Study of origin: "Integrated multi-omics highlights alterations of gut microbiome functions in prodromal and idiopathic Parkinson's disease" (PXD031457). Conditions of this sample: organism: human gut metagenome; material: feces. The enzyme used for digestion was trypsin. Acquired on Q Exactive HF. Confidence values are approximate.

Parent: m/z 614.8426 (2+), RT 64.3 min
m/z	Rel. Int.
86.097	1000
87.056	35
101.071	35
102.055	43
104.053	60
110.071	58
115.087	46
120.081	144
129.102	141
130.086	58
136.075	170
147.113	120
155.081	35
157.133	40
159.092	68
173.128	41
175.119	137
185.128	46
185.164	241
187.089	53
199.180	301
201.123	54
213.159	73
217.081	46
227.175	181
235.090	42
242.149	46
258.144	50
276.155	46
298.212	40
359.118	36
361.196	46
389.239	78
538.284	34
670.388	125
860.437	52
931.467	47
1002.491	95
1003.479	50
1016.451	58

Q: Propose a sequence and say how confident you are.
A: ILAAGDDAILEK - confident, 99%

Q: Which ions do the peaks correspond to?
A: y1 (147.113), y2 (276.155), y3 (389.239), y8 (860.437), y9 (931.467), b2 (227.175), b3 (298.212), y1-H2O (129.102), y1-NH3 (130.086), y2-H2O (258.144), a2 (199.180), internal LA-CO (157.133), internal LA (185.128), internal AGDD (359.118), immonium L/I (86.097), immonium E (102.055)

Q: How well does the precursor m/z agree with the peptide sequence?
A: The m/z calculates to 614.8428, so the error is -0.3 ppm.

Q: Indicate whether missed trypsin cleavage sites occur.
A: There are none.

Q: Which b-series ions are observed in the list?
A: b2 and b3.